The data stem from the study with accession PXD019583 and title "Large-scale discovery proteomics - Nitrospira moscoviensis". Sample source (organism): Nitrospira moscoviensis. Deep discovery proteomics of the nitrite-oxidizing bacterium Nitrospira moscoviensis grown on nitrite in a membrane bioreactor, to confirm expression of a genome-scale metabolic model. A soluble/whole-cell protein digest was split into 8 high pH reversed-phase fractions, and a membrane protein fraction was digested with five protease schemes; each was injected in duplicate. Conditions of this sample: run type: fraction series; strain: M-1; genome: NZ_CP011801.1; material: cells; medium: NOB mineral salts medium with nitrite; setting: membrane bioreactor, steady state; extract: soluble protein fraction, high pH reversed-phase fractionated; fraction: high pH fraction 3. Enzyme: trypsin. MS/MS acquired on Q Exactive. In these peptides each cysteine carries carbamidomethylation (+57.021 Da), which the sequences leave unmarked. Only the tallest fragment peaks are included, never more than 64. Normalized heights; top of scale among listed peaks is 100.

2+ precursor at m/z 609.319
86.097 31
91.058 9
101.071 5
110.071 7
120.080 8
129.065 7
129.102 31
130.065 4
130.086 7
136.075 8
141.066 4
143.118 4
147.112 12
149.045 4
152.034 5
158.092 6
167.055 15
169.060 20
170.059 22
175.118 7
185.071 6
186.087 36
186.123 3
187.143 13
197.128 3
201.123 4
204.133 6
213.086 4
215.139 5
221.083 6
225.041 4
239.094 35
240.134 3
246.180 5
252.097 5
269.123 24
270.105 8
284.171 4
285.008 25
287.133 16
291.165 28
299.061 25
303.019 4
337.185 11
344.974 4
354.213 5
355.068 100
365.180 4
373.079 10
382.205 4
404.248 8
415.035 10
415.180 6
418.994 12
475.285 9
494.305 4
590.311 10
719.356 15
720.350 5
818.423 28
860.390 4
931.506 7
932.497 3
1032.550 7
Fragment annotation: 147.112 y1 +K, 204.133 y2 +G, 291.165 y3 +S, 404.248 y4 +L, 475.285 y5 +A, 590.311 y6 +D, 719.356 y7 +E, 818.423 y8 +V, 931.506 y9 +I, 1032.550 y10 +T, 186.087 b2 +GQ, 287.133 b3 +T, 129.102 y1-H2O, 130.086 y1-NH3, 186.123 y2-H2O, 169.060 b2-NH3, 269.123 b3-H2O, 270.105 b3-NH3, 382.205 b4-H2O, 158.092 a2, 415.180 VEDA internal, 86.097 imm(L/I), 101.071 imm(Q)
Call: GQTIVEDALSGK [99%]
Share of listed intensity explained: 43%
Backbone bonds with an ion: 10 of 11
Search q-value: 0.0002
Protein match: Plastocyanin-like domain-containing protein (NITMOv2_3660, A0A0K2GHG0)
Position in protein: 54-65
Protein's organism: Nitrospira moscoviensis
Neutral mass: 1216.623 Da